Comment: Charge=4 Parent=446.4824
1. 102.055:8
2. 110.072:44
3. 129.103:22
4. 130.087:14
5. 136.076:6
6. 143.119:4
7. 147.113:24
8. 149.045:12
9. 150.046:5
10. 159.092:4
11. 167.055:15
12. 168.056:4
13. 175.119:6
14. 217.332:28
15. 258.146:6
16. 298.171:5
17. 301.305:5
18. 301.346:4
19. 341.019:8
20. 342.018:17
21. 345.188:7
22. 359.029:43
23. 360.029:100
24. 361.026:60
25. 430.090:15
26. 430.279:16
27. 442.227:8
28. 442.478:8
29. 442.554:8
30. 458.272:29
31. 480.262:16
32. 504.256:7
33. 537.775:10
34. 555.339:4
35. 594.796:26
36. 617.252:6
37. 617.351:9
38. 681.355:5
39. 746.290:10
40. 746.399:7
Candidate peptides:
  RTSLHNDNSWIRQR, near certain, 99%
Modified residues: none; Molecular formula: C74H119N29O23; Mass error: -1.6 ppm; Explained intensity: 28%; Bonds covered: 6 of 13; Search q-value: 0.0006; Order taken from the database: R1-S3, N8-Q13
Fragment annotation: 110.072 (immonium H); 159.092 (immonium W); 175.119 (y1); 298.171 (b5^2+); 345.188 (b3); 430.279 (a4); 442.554 (y10^3+); 458.272 (b4); 480.262 (y7^2+); 537.775 (y8^2+); 555.339 (y4-17); 594.796 (y9^2+)

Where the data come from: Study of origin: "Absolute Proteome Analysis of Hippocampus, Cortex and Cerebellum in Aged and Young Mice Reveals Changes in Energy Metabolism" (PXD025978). Source organism: Mus musculus. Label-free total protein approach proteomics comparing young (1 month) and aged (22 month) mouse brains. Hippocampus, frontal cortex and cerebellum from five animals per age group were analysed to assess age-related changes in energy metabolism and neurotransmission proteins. Sample conditions: strain: C57BL/10J; extract: SDS lysate, MED FASP LysC and trypsin digest. Protease: trypsin. MS/MS on Q Exactive HF, fragmentation by HCD.